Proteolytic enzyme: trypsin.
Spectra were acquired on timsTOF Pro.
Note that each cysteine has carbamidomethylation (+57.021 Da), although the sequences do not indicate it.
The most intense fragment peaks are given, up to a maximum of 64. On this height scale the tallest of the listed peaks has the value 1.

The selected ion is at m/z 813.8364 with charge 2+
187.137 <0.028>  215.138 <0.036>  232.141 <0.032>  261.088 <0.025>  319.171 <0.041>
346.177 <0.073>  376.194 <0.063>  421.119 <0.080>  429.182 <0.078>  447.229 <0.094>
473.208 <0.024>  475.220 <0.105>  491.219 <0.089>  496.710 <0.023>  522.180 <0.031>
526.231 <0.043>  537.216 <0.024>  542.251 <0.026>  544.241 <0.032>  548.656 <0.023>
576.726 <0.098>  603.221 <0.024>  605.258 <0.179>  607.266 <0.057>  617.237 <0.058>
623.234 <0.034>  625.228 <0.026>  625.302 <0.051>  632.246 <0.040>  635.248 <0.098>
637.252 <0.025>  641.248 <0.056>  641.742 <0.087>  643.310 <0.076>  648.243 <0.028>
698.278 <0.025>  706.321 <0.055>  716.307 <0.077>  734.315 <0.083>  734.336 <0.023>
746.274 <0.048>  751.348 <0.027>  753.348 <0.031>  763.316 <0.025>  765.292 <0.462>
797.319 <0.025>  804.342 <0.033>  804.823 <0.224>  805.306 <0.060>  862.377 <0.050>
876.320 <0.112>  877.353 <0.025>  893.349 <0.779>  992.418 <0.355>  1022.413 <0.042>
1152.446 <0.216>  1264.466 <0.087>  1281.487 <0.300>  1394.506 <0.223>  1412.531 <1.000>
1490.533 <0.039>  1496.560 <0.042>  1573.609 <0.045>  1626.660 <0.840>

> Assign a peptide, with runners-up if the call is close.
TIMECVQCNDGSGR [secure, 99%]

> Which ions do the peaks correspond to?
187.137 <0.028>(none)  215.138 <0.036>(b2+)  232.141 <0.032>(y2+)  261.088 <0.025>(int(ME))  319.171 <0.041>(y3+)
346.177 <0.073>(b3+)  376.194 <0.063>(y4+)  421.119 <0.080>(int(MEC))  429.182 <0.078>(none)  447.229 <0.094>(none)
473.208 <0.024>(y5-H2O+)  475.220 <0.105>(b4+)  491.219 <0.089>(y5+)  496.710 <0.023>(y9++)  522.180 <0.031>(none)
526.231 <0.043>(none)  537.216 <0.024>(none)  542.251 <0.026>(none)  544.241 <0.032>(none)  548.656 <0.023>(none)
576.726 <0.098>(y10++)  603.221 <0.024>(none)  605.258 <0.179>(y6+)  607.266 <0.057>(none)  617.237 <0.058>(b5-H2O+)
623.234 <0.034>(none)  625.228 <0.026>(none)  625.302 <0.051>(none)  632.246 <0.040>(y11-H2O++)  635.248 <0.098>(b5+)
637.252 <0.025>(none)  641.248 <0.056>(y11++)  641.742 <0.087>(none)  643.310 <0.076>(none)  648.243 <0.028>(none)
698.278 <0.025>(none)  706.321 <0.055>(a6+)  716.307 <0.077>(b6-H2O+)  734.315 <0.083>(b6+)  734.336 <0.023>(none)
746.274 <0.048>(none)  751.348 <0.027>(none)  753.348 <0.031>(none)  763.316 <0.025>(y13++)  765.292 <0.462>(y7+)
797.319 <0.025>(none)  804.342 <0.033>(none)  804.823 <0.224>(p-H2O++)  805.306 <0.060>(none)  862.377 <0.050>(b7+)
876.320 <0.112>(y8-NH3+)  877.353 <0.025>(none)  893.349 <0.779>(y8+)  992.418 <0.355>(y9+)  1022.413 <0.042>(b8+)
1152.446 <0.216>(y10+)  1264.466 <0.087>(y11-NH3+)  1281.487 <0.300>(y11+)  1394.506 <0.223>(y12-H2O+)  1412.531 <1.000>(y12+)
1490.533 <0.039>(none)  1496.560 <0.042>(none)  1573.609 <0.045>(none)  1626.660 <0.840>(p+)